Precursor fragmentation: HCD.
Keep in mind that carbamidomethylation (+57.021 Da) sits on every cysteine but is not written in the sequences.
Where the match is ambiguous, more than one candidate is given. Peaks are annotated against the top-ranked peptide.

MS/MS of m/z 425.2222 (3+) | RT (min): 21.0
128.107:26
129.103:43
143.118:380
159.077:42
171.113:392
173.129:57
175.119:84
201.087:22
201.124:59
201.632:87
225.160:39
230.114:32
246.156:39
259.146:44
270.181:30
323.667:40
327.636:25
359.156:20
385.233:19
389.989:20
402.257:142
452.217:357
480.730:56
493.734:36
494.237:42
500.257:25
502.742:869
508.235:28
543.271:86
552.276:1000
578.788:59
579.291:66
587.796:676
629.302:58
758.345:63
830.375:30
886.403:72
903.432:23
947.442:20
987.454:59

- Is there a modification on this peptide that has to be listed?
  No modification to report.

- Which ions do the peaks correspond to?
  175.119 = y1, 246.156 = y2, 402.257 = y3, 201.632 = y3++, 259.146 = y4++, 323.667 = y5++, 903.432 = y8, 452.217 = y8++, 502.742 = y9++, 552.276 = y10++, 587.796 = y11++, 171.113 = b2, 270.181 = b3, 385.233 = y3-NH3, 500.257 = y4-NH3, 629.302 = y5-NH3, 758.345 = y6-NH3, 886.403 = y8-NH3, 987.454 = y9-NH3, 493.734 = y9-H2O++, 543.271 = y10-H2O++, 578.788 = y11-H2O++, 143.118 = a2, 159.077 = int. TG, 173.129 = int. VT-CO, 201.087 = int. AE, 201.124 = int. VT, 230.114 = int. TGA, 359.156 = int. TGAE, 494.237 = y9-H2O++ M+1, 579.291 = y11-H2O++ M+1

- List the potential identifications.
  VAVTGAEEDRAR - 0.99

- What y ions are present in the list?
  y1, y2, y3, y4, y5, y8, y9, y10 and y11.

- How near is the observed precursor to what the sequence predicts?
  The m/z calculates to 425.2214, so the error is +2.0 ppm.

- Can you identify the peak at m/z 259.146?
  What appears at m/z 259.146 is y4++, namely the last 4 residues (DRAR), charge 2+.